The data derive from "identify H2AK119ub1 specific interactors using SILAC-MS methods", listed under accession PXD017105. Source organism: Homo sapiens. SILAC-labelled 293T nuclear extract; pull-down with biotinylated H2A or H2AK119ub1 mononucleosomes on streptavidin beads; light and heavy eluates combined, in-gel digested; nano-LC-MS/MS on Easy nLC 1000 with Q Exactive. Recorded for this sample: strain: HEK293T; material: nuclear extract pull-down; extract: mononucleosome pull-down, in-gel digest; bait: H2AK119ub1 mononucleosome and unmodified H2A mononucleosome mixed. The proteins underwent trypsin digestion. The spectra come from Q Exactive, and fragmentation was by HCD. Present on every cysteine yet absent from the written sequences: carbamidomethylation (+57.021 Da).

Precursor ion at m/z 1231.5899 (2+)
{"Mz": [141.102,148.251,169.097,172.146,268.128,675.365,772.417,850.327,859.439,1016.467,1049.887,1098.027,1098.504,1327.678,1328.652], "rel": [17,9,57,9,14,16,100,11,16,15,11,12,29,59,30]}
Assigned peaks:
675.365 → y6
772.417 → y7 +P
859.439 → y8 +S
1327.678 → y12
1098.027 → y20^2
169.097 → b2 +AP
141.102 → a2
Candidate: APVPSTCSSTFPEELSPPSHQAK(+8)
Estimated confidence: 0.90
Modified residues: a heavy SILAC label on K23
Molecular formula: C100[13C]6H164N26[15N]2O37S
Monoisotopic mass: 2461.1675 Da
Mass error: -0.9 ppm
Matched intensity: 69%
Organism: Homo sapiens
Precursor neutral mass: 2461.165 Da